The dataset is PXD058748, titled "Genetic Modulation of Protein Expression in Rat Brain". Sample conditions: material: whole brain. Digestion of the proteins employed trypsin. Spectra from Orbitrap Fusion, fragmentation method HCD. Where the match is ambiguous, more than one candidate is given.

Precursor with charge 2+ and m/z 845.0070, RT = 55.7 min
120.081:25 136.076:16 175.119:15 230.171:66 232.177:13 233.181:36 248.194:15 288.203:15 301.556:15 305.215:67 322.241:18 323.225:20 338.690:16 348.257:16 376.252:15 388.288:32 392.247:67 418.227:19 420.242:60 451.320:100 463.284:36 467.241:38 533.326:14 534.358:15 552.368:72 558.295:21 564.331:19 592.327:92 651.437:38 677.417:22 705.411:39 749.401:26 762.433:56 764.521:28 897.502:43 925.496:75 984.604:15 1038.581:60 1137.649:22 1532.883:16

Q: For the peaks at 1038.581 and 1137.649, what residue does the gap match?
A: The gap is 99.068, which matches valine (V), residue mass 99.068.

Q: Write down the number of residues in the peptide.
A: 10 residues in total.

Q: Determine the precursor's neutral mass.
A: Taking the proton mass 1.00728 off the m/z and then multiplying by 2 gives 1687.999 Da.

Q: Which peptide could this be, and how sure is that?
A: [TMTpro]-SAELGYLVTK[TMTpro] (confident)

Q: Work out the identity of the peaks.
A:
- y1, 451.320
- b3, 592.327
- b6, 925.496
- y2, 552.368
- b1, 392.247
- tag ion, 305.215
- b7, 1038.581
- b5, 762.433
- a6, 897.502
- b4, 705.411
- y3, 651.437
- b2, 463.284
- y4, 764.521
- a4, 677.417
- b8, 1137.649
- a3, 564.331
- Imm-Y, 136.076
- y6, 984.604
- y2-H2O, 534.358

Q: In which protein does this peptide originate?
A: Protocadherin gamma a10 (Pcdhga10, I6LBW7), residues 578 to 587.

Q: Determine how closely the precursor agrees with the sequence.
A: The theoretical value, m/z 845.0076, yields a relative error of -0.7 ppm.